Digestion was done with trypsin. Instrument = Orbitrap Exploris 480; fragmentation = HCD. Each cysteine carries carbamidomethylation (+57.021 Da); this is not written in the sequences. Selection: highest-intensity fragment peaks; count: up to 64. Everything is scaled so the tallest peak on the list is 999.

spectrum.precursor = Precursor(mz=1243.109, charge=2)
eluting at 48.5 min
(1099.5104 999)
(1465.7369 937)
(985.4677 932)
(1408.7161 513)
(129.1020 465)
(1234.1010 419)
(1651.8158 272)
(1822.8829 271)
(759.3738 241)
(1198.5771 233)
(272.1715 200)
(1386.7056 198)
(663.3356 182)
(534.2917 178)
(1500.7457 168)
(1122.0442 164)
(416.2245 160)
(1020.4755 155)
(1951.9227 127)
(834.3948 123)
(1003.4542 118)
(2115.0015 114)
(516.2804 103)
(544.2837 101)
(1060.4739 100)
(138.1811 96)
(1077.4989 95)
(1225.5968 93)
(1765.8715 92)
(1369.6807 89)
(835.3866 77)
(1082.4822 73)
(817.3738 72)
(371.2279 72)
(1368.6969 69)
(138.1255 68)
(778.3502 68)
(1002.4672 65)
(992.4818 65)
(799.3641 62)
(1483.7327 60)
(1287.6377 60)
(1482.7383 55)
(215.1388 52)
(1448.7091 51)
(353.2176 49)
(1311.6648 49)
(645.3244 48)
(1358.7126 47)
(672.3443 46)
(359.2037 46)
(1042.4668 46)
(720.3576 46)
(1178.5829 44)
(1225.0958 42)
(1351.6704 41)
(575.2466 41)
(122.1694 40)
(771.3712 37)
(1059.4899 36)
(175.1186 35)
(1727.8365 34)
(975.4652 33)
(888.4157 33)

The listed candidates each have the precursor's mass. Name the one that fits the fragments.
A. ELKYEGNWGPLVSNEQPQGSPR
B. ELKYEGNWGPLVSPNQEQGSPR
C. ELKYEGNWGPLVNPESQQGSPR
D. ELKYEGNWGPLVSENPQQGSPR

C, ELKYEGNWGPLVNPESQQGSPR.

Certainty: confident, 99%
Ions assigned:
mz,ion
175.1186,y1
215.1388,a2
272.1715,y2
353.2176,b3-18
359.2037,y3
371.2279,b3
416.2245,y4
516.2804,b4-18
534.2917,b4
544.2837,y5
645.3244,b5-18
663.3356,b5
672.3443,y6
720.3576,b6
759.3738,y7
817.3738,b7-17
834.3948,b7
888.4157,y8
985.4677,y9
992.4818,a8
1002.4672,b8-18
1003.4542,b8-17
1020.4755,b8
1059.4899,b9-18
1060.4739,b9-17
1077.4989,b9
1082.4822,y10-17
1099.5104,y10
1122.0442,y20^2
1178.5829,y21^2
1198.5771,y11
1234.1010,precursor-18^2
1287.6377,b11
1311.6648,y12
1358.7126,a12
1368.6969,b12-18
1369.6807,b12-17
1386.7056,b12
1408.7161,y13
1448.7091,y14-17
1465.7369,y14
1482.7383,b13-18
1483.7327,b13-17
1500.7457,b13
1651.8158,y15
1765.8715,y16
1822.8829,y17
1951.9227,y18
2115.0015,y19